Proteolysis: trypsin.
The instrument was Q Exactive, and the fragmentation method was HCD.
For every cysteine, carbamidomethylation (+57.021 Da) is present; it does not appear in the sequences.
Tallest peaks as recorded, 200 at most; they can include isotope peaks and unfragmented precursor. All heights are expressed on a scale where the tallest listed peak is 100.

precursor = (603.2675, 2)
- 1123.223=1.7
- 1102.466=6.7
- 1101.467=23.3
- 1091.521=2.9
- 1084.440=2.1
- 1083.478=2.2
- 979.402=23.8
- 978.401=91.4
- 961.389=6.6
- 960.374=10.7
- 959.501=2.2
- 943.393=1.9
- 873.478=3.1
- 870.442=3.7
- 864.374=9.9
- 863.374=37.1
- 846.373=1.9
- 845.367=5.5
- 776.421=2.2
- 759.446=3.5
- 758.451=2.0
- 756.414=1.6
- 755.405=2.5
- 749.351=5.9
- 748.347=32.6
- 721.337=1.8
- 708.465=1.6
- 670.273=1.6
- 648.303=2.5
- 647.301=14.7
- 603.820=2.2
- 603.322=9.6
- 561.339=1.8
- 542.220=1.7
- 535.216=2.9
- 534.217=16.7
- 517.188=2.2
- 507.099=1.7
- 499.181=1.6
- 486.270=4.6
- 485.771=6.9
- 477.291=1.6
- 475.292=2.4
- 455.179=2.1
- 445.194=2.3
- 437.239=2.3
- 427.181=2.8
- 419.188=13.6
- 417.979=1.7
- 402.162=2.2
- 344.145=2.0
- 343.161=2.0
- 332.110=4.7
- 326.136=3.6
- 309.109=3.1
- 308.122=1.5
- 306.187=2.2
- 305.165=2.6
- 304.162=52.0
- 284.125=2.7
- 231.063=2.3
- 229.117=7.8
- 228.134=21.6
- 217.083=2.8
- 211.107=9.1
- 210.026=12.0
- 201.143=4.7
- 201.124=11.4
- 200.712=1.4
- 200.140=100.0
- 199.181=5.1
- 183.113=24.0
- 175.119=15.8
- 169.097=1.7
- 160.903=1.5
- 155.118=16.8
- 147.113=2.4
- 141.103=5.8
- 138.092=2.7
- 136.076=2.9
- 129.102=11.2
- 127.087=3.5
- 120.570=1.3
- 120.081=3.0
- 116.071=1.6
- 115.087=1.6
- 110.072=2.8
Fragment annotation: {"175.119": "y1 +R", "304.162": "y2 +E", "419.188": "y3 +D", "534.217": "y4 +D", "647.301": "y5 +I", "748.347": "y6 +T", "863.374": "y7 +D", "978.401": "y8 +D", "228.134": "b2 +NL", "343.161": "b3 +D", "402.162": "y3-17", "517.188": "y4-17", "845.367": "y7-18", "211.107": "b2-17", "326.136": "b3-17", "200.140": "a2", "201.124": "internal LD-28", "217.083": "internal DT", "229.117": "internal LD", "231.063": "internal DD", "332.110": "internal DDT", "344.145": "internal LDD", "445.194": "internal LDDT", "201.143": "a2+i", "305.165": "y2+i", "535.216": "y4+i", "648.303": "y5+i", "749.351": "y6+i", "846.373": "y7-18+i", "864.374": "y7+i", "979.402": "y8+i"}
Sequences that fit:
1. NLDDTIDDER	99%
Modifications: none
Precursor error: -0.3 ppm
Explained intensity: 68%
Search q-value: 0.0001
Measured neutral mass: 1204.520 Da
Residues the ladder does not order: N1-L2